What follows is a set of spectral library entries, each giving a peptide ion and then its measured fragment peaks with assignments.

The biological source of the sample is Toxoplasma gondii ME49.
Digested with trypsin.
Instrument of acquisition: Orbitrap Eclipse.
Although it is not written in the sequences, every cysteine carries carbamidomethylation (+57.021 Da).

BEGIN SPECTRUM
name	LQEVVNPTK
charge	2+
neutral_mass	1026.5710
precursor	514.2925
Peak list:
Mz=84.0441 y=63 id=immonium E-H2O; Mz=86.0910 y=66; Mz=86.0961 y=999 id=immonium L/I; Mz=129.1018 y=112 id=y1-H2O+
Mz=131.1174 y=339; Mz=143.1176 y=598; Mz=147.1133 y=74 id=y1+; Mz=171.1129 y=179
Mz=175.1179 y=67; Mz=181.5214 y=78; Mz=199.1806 y=101; Mz=208.0969 y=76
Mz=225.1237 y=134 id=b2-NH3+; Mz=242.1498 y=308 id=b2+; Mz=319.1721 y=190; Mz=345.2135 y=417 id=y3+
Mz=432.2594 y=90; Mz=433.2567 y=92; Mz=438.2718 y=78; Mz=442.2331 y=65 id=y4-NH3+
Mz=448.7462 y=235 id=y8-H2O++; Mz=459.2560 y=300 id=y4+; Mz=552.6823 y=56; Mz=558.3247 y=195 id=y5+
Mz=582.2958 y=66; Mz=657.3923 y=176 id=y6+; Mz=676.3278 y=78; Mz=678.3256 y=80
Mz=741.3219 y=101; Mz=742.3260 y=123; Mz=768.4350 y=109; Mz=786.4350 y=778 id=y7+
Mz=791.3568 y=158; Mz=793.3561 y=216; Mz=800.3174 y=80; Mz=801.3250 y=164
Mz=856.3508 y=120; Mz=857.3511 y=388; Mz=897.4682 y=189 id=y8-NH3+; Mz=907.9909 y=65
END SPECTRUM
Assignment confidence: near certain

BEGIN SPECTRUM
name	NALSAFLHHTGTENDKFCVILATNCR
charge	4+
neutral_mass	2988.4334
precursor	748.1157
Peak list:
Mz=120.0806 y=169 id=immonium F; Mz=129.1018 y=156; Mz=136.0754 y=179; Mz=141.0660 y=208
Mz=158.0921 y=647 id=a2+; Mz=181.5206 y=277; Mz=186.0872 y=513 id=b2+; Mz=204.0801 y=210
Mz=232.0749 y=368; Mz=299.1717 y=277 id=b3+; Mz=395.1396 y=466; Mz=516.2800 y=459
Mz=550.2424 y=330 id=y4+; Mz=551.3065 y=196; Mz=621.2794 y=723 id=y5+; Mz=632.8365 y=186
Mz=734.3629 y=785 id=y6+; Mz=758.6952 y=139; Mz=847.4464 y=624 id=y7+; Mz=849.9171 y=126
Mz=868.7543 y=140 id=y22+++; Mz=869.4186 y=138; Mz=877.4319 y=126; Mz=891.4484 y=157
Mz=897.7687 y=433 id=y23+++; Mz=935.4576 y=309 id=y24+++; Mz=935.7955 y=642 id=y24+++ isotope; Mz=946.5151 y=418 id=y8+
Mz=949.4437 y=158 id=y16++; Mz=962.4605 y=200; Mz=979.4718 y=153; Mz=999.9814 y=240 id=y17++
Mz=1036.5109 y=132; Mz=1063.5236 y=125; Mz=1068.4991 y=294 id=y18++; Mz=1101.5936 y=999
Mz=1106.5487 y=465 id=y9+; Mz=1137.0217 y=112 id=y19++; Mz=1253.6218 y=398 id=y10+; Mz=1264.6589 y=143
END SPECTRUM
Assignment confidence: near certain

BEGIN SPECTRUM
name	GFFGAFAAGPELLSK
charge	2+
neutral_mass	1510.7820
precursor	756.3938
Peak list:
Mz=110.0702 y=64; Mz=120.0801 y=337 id=immonium F; Mz=129.1013 y=156 id=y1-H2O+; Mz=136.0749 y=155
Mz=157.0961 y=62; Mz=177.1014 y=89 id=a2+; Mz=205.0962 y=111 id=b2+; Mz=207.1114 y=116
Mz=226.1177 y=69 id=AGP internal; Mz=234.1444 y=54 id=y2+; Mz=244.1283 y=78; Mz=251.1496 y=49
Mz=276.1339 y=70 id=FGA internal; Mz=293.1125 y=77; Mz=307.1433 y=52; Mz=347.2285 y=71 id=y3+
Mz=373.1868 y=46; Mz=378.1787 y=50; Mz=435.2045 y=49; Mz=452.2271 y=127
Mz=460.3107 y=46 id=y4+; Mz=538.2978 y=110; Mz=646.3434 y=118; Mz=686.4045 y=89 id=y6+
Mz=694.8655 y=100; Mz=724.3563 y=62; Mz=743.4012 y=999; Mz=814.4623 y=308 id=y8+
Mz=823.4285 y=89; Mz=885.5002 y=310 id=y9+; Mz=894.4631 y=140; Mz=1032.5684 y=300 id=y10+
Mz=1041.5334 y=280; Mz=1103.6053 y=82 id=y11+; Mz=1154.6146 y=174; Mz=1160.6272 y=185 id=y12+
Mz=1251.6556 y=45; Mz=1291.6742 y=79; Mz=1388.7303 y=113; Mz=1485.7800 y=130
END SPECTRUM
Assignment confidence: very likely